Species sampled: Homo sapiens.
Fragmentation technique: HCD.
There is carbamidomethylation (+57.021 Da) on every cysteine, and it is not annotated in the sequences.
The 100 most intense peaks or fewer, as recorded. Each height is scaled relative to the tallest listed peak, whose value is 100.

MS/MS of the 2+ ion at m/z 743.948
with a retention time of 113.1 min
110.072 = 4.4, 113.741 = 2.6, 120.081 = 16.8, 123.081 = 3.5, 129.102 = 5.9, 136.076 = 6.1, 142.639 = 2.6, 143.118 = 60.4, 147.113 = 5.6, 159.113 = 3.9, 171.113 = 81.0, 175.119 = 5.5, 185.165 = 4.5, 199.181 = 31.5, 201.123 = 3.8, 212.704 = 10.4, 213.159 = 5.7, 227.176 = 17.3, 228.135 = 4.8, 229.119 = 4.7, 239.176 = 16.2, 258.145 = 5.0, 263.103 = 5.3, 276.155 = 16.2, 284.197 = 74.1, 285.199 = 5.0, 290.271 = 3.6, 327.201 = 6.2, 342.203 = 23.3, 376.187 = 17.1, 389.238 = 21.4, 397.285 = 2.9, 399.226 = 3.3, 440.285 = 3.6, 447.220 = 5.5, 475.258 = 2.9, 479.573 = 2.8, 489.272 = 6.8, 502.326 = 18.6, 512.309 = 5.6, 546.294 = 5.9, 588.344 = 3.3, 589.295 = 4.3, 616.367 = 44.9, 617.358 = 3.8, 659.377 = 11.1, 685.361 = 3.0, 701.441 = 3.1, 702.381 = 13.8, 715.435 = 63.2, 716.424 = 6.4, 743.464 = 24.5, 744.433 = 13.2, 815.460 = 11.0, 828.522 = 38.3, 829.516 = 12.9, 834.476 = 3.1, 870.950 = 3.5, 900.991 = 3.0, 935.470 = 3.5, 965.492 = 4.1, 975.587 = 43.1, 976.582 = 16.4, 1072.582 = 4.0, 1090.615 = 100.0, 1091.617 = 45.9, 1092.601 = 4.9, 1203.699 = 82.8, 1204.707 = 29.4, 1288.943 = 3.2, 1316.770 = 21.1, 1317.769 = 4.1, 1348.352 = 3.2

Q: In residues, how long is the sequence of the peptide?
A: It contains 13 residues.

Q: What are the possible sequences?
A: AVILDFLVNLLEK - 99%

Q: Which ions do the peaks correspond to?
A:
  1090.615 y9
  1203.699 y10
  171.113 b2
  284.197 b3
  715.435 y6
  143.118 a2
  1091.617 y9 13C
  616.367 y5
  975.587 y8
  828.522 y7
  199.181 internal-IL-28
  1204.707 y10 13C
  342.203 internal-ILD
  389.238 y3
  502.326 y4
  227.176 internal-IL
  376.187 internal-LDF
  120.081 immonium F
  276.155 y2
  659.377 b6
  489.272 internal-ILDF
  327.201 internal-LVN
  129.102 y1-18
  213.159 internal-VI
  512.309 b5
  147.113 y1
  263.103 internal-DF
  285.199 b3 13C
  258.145 y2-18
  228.135 internal-NL
  229.119 internal-LD
  185.165 internal-VI-28
  201.123 internal-LD-28
  440.285 internal-LVNL
  397.285 b4
  475.258 internal-DFLV

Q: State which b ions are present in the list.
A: b2, b3, b4, b5 and b6.